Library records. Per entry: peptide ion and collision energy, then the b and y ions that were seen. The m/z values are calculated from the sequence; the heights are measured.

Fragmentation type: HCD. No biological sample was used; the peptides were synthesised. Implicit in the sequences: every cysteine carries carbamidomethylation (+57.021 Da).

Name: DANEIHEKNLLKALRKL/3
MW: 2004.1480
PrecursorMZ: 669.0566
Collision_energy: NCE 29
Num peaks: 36
132.102 140 y1
187.071 240 b2
260.197 80 y2
301.114 190 b3
364.761 150 y6 2+
416.298 50 y3
421.303 70 y7 2+
430.157 410 b4
469.222 20 b8 2+
477.845 70 y8 2+
526.244 100 b9 2+
529.382 160 y4
534.866 80 y9 2+
543.241 60 b5
582.786 180 b10 2+
598.914 170 y10 2+
600.419 659 y5
639.328 60 b11 2+
680.300 90 b6
703.375 80 b12 2+
728.514 689 y6
731.964 999 y12 2+
738.894 50 b13 2+
788.506 330 y13 2+
809.342 80 b7
841.598 220 y7
853.028 220 y14 2+
873.487 30 b15 2+
910.049 160 y15 2+
937.437 50 b8
954.682 30 y8
1051.480 40 b9
1068.725 50 y9
1164.564 50 b10
1196.820 50 y10
1277.648 40 b11

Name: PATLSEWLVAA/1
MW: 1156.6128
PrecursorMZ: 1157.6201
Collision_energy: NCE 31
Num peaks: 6
270.145 689 b3
383.229 729 b4
599.304 949 b6
785.383 999 b7
898.467 899 b8
997.535 470 b9

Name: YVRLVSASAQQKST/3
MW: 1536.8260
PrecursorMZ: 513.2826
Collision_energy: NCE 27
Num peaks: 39
120.066 390 y1
207.098 210 y2
210.124 20 b3 2+
232.129 30 y4 2+
263.139 100 b2
266.666 50 b4 2+
296.158 270 y5 2+
316.200 130 b5 2+
331.677 280 y6 2+
335.193 380 y3
359.716 220 b6 2+
375.193 220 y7 2+
395.235 170 b7 2+
410.712 50 y8 2+
419.240 90 b3
438.751 300 b8 2+
454.228 60 y9 2+
463.251 679 y4
474.269 100 b9 2+
532.324 190 b4
538.298 70 b10 2+
560.304 10 y11 2+
591.310 739 y5
602.328 90 b11 2+
631.393 569 b5
638.354 180 y12 2+
662.347 579 y6
666.375 60 b12 2+
687.889 60 y13 2+
709.891 509 b13 2+
718.425 619 b6
749.379 529 y7
789.462 999 b7
820.416 120 y8
876.494 589 b8
907.448 130 y9
947.531 310 b9
1075.589 120 b10
1203.648 110 b11

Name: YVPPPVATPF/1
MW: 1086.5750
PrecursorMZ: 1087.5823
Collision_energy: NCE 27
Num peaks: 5
263.139 20 y2
631.345 30 y6
724.403 20 b7
728.398 100 y7
825.451 999 y8

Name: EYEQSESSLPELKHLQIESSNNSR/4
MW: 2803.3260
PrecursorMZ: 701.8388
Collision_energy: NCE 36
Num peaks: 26
175.119 200 y1
262.151 20 y2
293.113 110 b2
376.194 20 y3
422.156 20 b3
490.237 30 y4
550.214 20 b4
577.269 70 y5
584.639 100 y15 3+
642.818 190 y11 2+
664.301 360 y6
706.866 100 y12 2+
763.408 120 y13 2+
793.344 340 y7
827.929 80 y14 2+
876.455 999 y15 2+
906.428 330 y8
932.997 100 y16 2+
976.513 30 y17 2+
1020.029 120 y18 2+
1034.486 360 y9
1128.067 30 y20 2+
1147.570 400 y10
1284.629 400 y11
1412.724 60 y12
1525.808 20 y13

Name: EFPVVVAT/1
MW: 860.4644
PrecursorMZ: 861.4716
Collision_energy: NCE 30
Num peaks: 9
120.066 51 y1
191.103 144 y2
277.118 453 b2
374.171 639 b3
473.239 700 b4
572.308 999 b5
585.361 309 y6
671.376 412 b6
742.413 113 b7

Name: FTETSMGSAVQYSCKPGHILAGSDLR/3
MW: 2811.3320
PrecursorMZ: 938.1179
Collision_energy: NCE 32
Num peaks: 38
175.119 100 y1
249.123 240 b2
288.203 969 y2
378.166 90 b3
403.230 20 y3
479.214 60 b4
491.277 20 y9 2+
547.283 150 y5
566.246 30 b5
568.315 80 y11 2+
618.321 180 y6
632.362 50 y12 2+
697.286 20 b6
712.377 50 y13 2+
731.405 290 y7
755.893 170 y14 2+
837.425 230 y15 2+
844.489 150 y8
901.454 240 y16 2+
950.989 280 y17 2+
981.548 60 y9
986.507 230 y18 2+
1011.445 20 b10
1030.023 220 y19 2+
1038.569 70 y10
1058.534 819 y20 2+
1124.054 390 y21 2+
1135.622 999 y11
1167.570 450 y22 2+
1218.094 280 y23 2+
1263.717 90 y12
1282.615 190 y24 2+
1333.139 50 y25 2+
1423.747 60 y13
1510.779 120 y14
1673.843 90 y15
1801.901 50 y16
1900.970 10 y17

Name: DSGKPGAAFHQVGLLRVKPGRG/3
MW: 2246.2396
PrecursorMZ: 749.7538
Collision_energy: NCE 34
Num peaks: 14
203.066 10 b2
386.215 40 y4
388.183 20 b4
485.235 10 b5
514.310 20 y5
613.378 20 y6
640.401 30 y12 2+
708.931 70 y13 2+
782.465 70 y14 2+
817.984 60 y15 2+
853.502 40 y16 2+
882.013 100 y17 2+
930.539 999 y18 2+
931.523 210 b18 2+

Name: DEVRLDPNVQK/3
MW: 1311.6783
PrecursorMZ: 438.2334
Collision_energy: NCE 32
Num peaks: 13
147.113 354 y1
245.077 532 b2
275.171 387 y2
293.171 483 y5 2+
374.240 403 y3
485.277 435 y8 2+
488.283 338 y4
500.246 338 b4
534.812 451 y9 2+
585.336 999 y5
613.330 258 b5
728.357 822 b6
939.453 242 b8